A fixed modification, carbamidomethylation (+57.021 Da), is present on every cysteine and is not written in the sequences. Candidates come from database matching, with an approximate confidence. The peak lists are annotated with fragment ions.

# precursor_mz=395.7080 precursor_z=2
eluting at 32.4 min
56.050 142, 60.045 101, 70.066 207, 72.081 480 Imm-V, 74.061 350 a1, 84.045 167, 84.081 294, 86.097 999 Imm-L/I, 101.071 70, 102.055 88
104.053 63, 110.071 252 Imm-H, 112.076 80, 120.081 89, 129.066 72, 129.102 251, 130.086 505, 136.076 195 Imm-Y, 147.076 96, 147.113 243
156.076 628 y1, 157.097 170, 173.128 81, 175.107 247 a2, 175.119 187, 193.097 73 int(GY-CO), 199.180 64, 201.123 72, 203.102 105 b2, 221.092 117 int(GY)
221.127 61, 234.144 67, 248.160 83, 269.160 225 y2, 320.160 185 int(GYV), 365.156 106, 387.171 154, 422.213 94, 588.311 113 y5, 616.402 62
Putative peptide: TTGYVIH - 0.80; another sequence or form - 0.20
Precursor neutral mass: 789.401 Da

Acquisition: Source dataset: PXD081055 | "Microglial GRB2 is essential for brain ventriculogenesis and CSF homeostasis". Source species: Mus musculus. Recorded for this sample: material: whole brain; genotype: microglia-specific Grb2 knockout (Cx3cr1-Cre Grb2 fl/fl); health: hydrocephalus. Peptides were generated by digestion with trypsin. The fragmentation method was HCD, and the measurements were made on Q Exactive Plus.